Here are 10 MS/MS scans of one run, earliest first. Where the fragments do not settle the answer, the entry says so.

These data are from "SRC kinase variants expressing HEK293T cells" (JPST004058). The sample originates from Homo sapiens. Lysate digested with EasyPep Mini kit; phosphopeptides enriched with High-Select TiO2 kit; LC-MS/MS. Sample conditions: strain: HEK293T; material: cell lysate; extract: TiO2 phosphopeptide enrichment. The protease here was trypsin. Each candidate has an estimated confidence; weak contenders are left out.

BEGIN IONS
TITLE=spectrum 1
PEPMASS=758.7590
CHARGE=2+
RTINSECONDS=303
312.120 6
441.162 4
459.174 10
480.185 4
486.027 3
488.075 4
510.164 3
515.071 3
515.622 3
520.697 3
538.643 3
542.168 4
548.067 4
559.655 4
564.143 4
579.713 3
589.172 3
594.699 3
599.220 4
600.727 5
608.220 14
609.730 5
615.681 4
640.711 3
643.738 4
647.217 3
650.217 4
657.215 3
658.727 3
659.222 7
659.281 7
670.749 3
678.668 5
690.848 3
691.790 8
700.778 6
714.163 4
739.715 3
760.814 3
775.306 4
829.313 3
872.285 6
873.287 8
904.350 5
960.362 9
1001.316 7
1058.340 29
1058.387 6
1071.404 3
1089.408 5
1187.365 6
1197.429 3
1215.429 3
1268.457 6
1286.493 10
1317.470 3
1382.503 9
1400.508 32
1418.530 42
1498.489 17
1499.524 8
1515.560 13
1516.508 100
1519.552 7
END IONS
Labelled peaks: no ion series assigned
ID: unidentified

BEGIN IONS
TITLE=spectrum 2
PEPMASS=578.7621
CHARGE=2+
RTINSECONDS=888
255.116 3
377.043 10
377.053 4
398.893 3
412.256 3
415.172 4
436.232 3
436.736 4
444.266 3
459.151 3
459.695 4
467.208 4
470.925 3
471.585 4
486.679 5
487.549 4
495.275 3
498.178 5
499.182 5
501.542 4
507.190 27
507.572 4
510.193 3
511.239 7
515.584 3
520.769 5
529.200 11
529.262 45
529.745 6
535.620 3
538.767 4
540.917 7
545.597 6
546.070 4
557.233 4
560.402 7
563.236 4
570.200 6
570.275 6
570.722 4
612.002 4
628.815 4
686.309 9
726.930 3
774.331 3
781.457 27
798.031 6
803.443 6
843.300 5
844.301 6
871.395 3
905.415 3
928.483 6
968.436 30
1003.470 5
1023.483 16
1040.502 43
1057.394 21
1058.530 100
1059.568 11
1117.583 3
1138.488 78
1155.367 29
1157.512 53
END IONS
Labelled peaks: no ion series assigned
ID: unidentified

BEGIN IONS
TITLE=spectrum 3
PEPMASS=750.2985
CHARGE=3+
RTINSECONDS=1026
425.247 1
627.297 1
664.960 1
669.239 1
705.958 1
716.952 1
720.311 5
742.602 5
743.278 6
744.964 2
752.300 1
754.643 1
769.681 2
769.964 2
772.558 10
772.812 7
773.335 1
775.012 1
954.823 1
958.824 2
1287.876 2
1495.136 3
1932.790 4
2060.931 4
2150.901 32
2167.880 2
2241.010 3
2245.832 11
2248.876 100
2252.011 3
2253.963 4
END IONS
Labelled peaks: no ion series assigned
ID: no reliable match

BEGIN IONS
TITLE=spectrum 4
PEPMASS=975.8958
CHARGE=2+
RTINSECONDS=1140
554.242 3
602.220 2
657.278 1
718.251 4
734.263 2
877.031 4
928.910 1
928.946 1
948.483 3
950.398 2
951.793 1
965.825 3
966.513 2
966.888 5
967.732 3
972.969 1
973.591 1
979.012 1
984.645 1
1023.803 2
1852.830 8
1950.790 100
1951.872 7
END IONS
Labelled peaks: no ion series assigned
ID: none found

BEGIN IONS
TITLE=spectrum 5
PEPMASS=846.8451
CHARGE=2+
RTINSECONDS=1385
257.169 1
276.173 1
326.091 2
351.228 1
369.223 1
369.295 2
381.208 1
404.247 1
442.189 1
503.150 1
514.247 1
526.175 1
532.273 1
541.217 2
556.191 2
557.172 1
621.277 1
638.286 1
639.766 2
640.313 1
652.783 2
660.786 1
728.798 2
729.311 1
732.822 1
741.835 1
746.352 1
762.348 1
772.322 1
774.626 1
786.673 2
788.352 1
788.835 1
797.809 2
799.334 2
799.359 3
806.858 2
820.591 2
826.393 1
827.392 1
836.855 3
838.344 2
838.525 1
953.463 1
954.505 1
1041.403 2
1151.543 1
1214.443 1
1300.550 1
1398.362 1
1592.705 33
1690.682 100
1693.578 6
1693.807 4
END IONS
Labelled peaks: no ion series assigned
ID: unidentified

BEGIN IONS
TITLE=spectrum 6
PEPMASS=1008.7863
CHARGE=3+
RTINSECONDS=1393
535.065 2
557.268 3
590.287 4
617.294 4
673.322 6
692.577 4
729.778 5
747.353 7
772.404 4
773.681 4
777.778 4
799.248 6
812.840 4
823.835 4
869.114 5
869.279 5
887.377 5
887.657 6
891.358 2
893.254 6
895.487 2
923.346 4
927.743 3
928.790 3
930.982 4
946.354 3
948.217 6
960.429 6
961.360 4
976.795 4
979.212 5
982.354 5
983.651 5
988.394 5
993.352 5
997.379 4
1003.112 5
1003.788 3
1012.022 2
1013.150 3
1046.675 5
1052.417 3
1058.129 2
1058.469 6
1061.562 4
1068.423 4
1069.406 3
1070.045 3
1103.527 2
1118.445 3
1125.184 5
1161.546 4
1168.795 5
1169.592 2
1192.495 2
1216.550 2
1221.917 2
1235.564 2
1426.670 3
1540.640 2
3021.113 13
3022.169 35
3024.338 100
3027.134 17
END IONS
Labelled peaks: no ion series assigned
ID: no confident match

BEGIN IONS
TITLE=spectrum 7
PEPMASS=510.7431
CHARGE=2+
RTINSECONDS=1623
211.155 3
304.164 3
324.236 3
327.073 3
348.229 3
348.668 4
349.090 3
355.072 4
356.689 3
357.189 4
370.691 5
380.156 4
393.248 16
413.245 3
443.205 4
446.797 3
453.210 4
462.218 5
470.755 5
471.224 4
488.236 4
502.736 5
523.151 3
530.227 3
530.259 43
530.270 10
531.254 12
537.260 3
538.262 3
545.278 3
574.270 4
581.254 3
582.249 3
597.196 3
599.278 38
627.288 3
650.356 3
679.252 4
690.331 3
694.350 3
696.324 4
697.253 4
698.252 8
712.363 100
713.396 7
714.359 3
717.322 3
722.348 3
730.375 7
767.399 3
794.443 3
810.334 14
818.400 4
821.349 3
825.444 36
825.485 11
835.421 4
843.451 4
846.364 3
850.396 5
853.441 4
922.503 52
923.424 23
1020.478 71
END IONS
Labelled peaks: no ion series assigned
ID: none found

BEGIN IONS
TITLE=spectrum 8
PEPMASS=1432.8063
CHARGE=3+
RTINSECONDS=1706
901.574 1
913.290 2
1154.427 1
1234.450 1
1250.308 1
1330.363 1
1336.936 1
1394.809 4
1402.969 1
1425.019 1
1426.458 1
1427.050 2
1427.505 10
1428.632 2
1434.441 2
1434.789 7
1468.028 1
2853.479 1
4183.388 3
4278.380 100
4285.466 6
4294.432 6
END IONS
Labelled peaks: no ion series assigned
ID: unassigned

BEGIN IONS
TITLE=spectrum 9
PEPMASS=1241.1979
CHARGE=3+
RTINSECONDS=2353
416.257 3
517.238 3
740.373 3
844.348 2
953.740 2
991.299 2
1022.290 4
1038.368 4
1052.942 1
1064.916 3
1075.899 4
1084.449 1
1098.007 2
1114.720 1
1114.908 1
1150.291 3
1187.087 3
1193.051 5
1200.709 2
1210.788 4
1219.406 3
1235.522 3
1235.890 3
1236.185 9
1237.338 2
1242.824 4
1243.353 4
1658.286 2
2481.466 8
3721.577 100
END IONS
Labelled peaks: no ion series assigned
ID: no reliable match

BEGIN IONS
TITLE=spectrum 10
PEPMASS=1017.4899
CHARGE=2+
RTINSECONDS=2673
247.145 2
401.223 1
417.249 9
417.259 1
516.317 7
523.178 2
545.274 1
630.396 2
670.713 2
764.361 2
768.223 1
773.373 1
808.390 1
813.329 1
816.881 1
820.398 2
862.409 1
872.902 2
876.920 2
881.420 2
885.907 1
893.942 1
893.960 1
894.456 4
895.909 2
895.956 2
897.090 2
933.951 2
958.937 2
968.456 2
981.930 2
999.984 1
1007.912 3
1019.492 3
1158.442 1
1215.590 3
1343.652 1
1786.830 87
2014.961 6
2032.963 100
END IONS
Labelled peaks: no ion series assigned
ID: no reliable match